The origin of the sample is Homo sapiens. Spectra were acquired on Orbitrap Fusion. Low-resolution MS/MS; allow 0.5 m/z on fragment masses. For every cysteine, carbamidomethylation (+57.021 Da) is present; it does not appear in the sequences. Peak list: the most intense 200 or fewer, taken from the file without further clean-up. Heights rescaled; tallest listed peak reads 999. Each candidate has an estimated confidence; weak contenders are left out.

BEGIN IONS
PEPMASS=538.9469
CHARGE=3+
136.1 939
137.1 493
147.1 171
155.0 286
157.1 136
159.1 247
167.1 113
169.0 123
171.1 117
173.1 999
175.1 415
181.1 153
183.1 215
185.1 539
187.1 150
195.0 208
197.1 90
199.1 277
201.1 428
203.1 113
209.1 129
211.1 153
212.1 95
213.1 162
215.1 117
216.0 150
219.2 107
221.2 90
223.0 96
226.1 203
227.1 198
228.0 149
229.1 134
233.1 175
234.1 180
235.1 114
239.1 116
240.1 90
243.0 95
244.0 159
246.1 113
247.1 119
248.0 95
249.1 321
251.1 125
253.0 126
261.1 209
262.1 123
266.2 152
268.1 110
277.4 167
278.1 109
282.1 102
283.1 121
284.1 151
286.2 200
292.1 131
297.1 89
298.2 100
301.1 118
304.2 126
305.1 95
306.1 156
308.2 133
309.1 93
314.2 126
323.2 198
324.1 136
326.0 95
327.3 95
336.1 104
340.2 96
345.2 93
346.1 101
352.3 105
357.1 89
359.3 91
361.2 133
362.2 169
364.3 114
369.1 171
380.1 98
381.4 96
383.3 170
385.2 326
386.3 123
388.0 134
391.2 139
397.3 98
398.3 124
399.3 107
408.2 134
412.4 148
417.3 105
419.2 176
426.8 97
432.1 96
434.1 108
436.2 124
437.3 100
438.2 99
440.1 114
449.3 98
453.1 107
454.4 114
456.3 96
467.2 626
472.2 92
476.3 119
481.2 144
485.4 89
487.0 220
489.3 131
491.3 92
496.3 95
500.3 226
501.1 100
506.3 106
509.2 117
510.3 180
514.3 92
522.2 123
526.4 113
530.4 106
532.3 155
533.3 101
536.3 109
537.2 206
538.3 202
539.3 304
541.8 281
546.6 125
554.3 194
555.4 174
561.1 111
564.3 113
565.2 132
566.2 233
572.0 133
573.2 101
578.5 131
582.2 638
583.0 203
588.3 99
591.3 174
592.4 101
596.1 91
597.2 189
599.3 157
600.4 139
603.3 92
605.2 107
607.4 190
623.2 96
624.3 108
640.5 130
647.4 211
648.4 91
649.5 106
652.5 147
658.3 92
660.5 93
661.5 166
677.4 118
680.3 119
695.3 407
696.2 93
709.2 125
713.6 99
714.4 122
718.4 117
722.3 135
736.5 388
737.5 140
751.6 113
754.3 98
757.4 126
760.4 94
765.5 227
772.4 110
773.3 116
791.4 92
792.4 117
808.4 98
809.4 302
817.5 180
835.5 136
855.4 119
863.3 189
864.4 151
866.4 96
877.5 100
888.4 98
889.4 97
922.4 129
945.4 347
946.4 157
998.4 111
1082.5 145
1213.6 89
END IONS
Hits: {"LYQQHGAGLFDVTR[Label:13C(6)15N(4)]": "confident, 99%"}
PTMs: a heavy SILAC label on R14; Molecular formula: C66[13C]6H109N17[15N]4O21; Theoretical neutral mass: 1613.8190 Da; Precursor error: -0.1 ppm; Cleavages seen: 11 of 13; From protein: Tripeptidyl-peptidase 1 (TPP1, O14773); Location: 507-520; Measured neutral mass: 1613.819 Da
Assigned peaks:
136.1 imm(Y)
185.1 y1
249.1 a2
286.2 y2
385.2 y3
500.3 y4
501.1 y4 13C
541.8 y10 2+
647.4 y5
648.4 y5 13C
751.6 y13 2+
760.4 y6
817.5 y7
855.4 b8
888.4 y8
945.4 y9
946.4 y9 13C
1082.5 y10